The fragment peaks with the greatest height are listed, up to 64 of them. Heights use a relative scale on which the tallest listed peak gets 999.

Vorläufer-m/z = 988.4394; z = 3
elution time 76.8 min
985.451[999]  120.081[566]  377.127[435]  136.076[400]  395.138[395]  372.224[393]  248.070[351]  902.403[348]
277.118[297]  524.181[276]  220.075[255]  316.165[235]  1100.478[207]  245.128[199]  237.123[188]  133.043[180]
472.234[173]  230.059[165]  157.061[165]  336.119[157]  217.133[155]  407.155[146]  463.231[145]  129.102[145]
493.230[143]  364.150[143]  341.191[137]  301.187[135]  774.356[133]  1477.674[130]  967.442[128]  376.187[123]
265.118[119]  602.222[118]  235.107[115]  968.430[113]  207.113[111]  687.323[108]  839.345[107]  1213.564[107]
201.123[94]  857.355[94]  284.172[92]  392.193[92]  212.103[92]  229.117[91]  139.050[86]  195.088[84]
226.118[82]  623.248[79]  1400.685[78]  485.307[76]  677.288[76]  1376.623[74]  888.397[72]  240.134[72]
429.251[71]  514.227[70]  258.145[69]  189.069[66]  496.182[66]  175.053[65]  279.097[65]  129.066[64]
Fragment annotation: 284.172 -> y2, 341.191 -> y3, 472.234 -> y4, 687.323 -> y6, 774.356 -> y7, 888.397 -> y8, 985.451 -> y9, 493.230 -> y9²⁺, 1100.478 -> y10, 1213.564 -> y11, 1376.623 -> y12, 1477.674 -> y13, 248.070 -> b2, 395.138 -> b3, 524.181 -> b4, 623.248 -> b5, 129.102 -> y1-H2O, 967.442 -> y9-H2O, 968.430 -> y9-NH3, 902.403 -> y17-H2O²⁺, 230.059 -> b2-H2O, 377.127 -> b3-H2O, 133.043 -> a1, 220.075 -> a2, 496.182 -> a4, 129.066 -> internal-AG, 189.069 -> internal-GM, 195.088 -> internal-GH, 201.123 -> internal-VT, 207.113 -> internal-SF-CO, 212.103 -> internal-PN, 229.117 -> internal-EV, 235.107 -> internal-SF, 237.123 -> internal-TY-CO, 240.134 -> internal-GVT-H2O, 258.145 -> internal-GVT, 265.118 -> internal-TY, 277.118 -> internal-FE, 279.097 -> internal-YD, 336.119 -> internal-GYD, 364.150 -> internal-SFE, 376.187 -> internal-FEV, 407.155 -> internal-AGYD, 514.227 -> internal-PNSSQ, 120.081 -> imm(F), 136.076 -> imm(Y)
Peptide candidates:
  C[+57.0215]SFEVAGYDLGMGVTYLDPNSSQMGHK: near certain
Mods: carbamidomethylation on C1
Molecular formula: C127H191N33O43S3
Intensity explained: 78%
Protein: Ornithine carbamoyltransferase, catabolic (arcB, Q73P70)
Protein positions: 70-96
Taxon: Treponema denticola

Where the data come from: Sample organism: Treponema denticola ATCC 35405. Sample details: strain: ATCC 35405. Enzyme: trypsin. The spectra were recorded on Q Exactive.